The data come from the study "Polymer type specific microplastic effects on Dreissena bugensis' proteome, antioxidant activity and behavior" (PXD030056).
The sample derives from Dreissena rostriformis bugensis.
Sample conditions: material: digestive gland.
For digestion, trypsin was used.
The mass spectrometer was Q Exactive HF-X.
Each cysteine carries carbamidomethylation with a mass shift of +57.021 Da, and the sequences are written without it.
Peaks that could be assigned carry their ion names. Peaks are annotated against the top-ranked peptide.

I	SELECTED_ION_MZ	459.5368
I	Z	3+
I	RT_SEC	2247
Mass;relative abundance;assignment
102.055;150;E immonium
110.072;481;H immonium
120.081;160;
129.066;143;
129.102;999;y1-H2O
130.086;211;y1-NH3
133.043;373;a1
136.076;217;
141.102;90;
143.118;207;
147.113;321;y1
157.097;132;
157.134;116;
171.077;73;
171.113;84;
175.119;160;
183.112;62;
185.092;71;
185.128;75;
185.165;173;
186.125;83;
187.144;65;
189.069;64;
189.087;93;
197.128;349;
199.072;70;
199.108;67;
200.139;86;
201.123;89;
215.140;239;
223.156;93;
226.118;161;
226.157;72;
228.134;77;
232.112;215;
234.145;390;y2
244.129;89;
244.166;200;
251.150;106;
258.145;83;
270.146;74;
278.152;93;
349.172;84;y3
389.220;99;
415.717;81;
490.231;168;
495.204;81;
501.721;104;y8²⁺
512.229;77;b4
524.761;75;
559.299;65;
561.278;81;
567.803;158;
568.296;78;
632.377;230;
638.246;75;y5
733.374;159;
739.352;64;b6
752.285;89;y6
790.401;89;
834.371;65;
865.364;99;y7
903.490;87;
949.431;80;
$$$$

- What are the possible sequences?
  CTIHLNCEDSK, probability 99%

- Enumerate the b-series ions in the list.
  b4 and b6.

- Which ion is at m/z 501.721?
  Assignment for m/z 501.721: y8²⁺, i.e. the last 8 residues (HLNCEDSK), charge 2+.

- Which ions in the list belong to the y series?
  y1, y2, y3, y5, y6, y7 and y8.